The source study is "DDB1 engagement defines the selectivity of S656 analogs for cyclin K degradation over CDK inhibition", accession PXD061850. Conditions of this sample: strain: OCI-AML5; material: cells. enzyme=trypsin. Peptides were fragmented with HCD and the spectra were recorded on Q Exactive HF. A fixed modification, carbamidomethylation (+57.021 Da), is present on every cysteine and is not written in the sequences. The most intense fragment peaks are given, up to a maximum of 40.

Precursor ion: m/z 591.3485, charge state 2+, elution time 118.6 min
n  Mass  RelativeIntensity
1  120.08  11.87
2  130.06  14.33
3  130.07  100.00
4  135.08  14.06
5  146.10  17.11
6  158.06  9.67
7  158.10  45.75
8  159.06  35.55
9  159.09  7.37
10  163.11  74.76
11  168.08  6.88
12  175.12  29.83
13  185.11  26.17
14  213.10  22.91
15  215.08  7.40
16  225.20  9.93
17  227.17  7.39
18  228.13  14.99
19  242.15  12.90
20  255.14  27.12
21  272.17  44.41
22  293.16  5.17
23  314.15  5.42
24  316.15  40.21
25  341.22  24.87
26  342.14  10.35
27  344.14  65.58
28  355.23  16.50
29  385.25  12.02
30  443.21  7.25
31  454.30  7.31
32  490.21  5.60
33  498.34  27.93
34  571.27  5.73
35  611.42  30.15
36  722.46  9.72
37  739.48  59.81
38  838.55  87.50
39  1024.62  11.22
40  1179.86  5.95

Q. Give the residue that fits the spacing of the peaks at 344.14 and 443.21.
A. The interval measures 99.07 and matches valine (V), residue mass 99.07.

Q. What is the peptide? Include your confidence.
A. (+26.02)-MWVQLLIPR 0.85

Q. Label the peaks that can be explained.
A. 175.12 [y1], 272.17 [y2], 385.25 [y3], 498.34 [y4], 611.42 [y5], 739.48 [y6], 838.55 [y7], 1024.62 [y8], 158.06 [b1], 344.14 [b2], 443.21 [b3], 571.27 [b4], 255.14 [y2-NH3], 722.46 [y6-NH3], 130.07 [a1], 316.15 [a2], 227.17 [int(LL)], 228.13 [int(VQ)], 242.15 [int(QL)], 341.22 [int(VQL)], 355.23 [int(QLL)], 454.30 [int(VQLL)], 159.09 [Imm-W]

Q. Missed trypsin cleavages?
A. There are none.

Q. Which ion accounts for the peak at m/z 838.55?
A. The identity of the m/z 838.55 peak is y7: the last 7 residues (VQLLIPR), charge 1+.